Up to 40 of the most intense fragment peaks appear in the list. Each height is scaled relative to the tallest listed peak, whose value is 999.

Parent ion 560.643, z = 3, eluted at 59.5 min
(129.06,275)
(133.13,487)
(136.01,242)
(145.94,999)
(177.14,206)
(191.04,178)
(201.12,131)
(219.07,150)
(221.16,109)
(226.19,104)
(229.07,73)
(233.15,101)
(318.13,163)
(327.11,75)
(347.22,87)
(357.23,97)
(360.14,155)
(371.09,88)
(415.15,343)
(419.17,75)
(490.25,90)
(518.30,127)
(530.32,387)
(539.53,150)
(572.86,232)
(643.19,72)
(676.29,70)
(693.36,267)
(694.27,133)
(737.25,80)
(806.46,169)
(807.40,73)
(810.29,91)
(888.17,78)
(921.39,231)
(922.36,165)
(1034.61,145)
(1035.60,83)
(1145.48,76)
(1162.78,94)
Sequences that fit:
1. M[Oxidation]AVTVQLDLYGIGKR (0.99)
Modified residues: oxidation on M1
Formula: C74H126N20O22S
Bond coverage: 10 of 14
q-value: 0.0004
From protein: Zona pellucida sperm-binding protein 3 (XELAEV_18019354mg, A0A974HUC6)
Residues: 80-94
Protein's organism: Xenopus laevis
Fragment assignments:
(129.06,275) [n/a]
(133.13,487) [n/a]
(136.01,242) [imm Y]
(145.94,999) [n/a]
(177.14,206) [n/a]
(191.04,178) [a2]
(201.12,131) [n/a]
(219.07,150) [b2]
(221.16,109) [n/a]
(226.19,104) [n/a]
(229.07,73) [n/a]
(233.15,101) [n/a]
(318.13,163) [b3]
(327.11,75) [n/a]
(347.22,87) [y6 2+]
(357.23,97) [n/a]
(360.14,155) [y3]
(371.09,88) [b7-H2O 2+]
(415.15,343) [n/a]
(419.17,75) [b4]
(490.25,90) [a5]
(518.30,127) [b5 or y9 2+]
(530.32,387) [y5]
(539.53,150) [n/a]
(572.86,232) [y10-H2O 2+]
(643.19,72) [n/a]
(676.29,70) [y6-NH3]
(693.36,267) [y6]
(694.27,133) [y6 isotope]
(737.25,80) [n/a]
(806.46,169) [y7]
(807.40,73) [y7 isotope]
(810.29,91) [n/a]
(888.17,78) [n/a]
(921.39,231) [y8]
(922.36,165) [y8 isotope]
(1034.61,145) [y9]
(1035.60,83) [y9 isotope]
(1145.48,76) [n/a]
(1162.78,94) [y10]

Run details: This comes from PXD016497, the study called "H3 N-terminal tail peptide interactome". Source species: Xenopus laevis. Sample conditions: material: egg extract; extract: biotinylated H3.3 N-terminal tail peptide pull-down, streptavidin beads. Protease for the digest: trypsin. Spectra from Orbitrap Fusion, fragmentation method HCD. Low-resolution MS/MS; allow 0.5 m/z on fragment masses.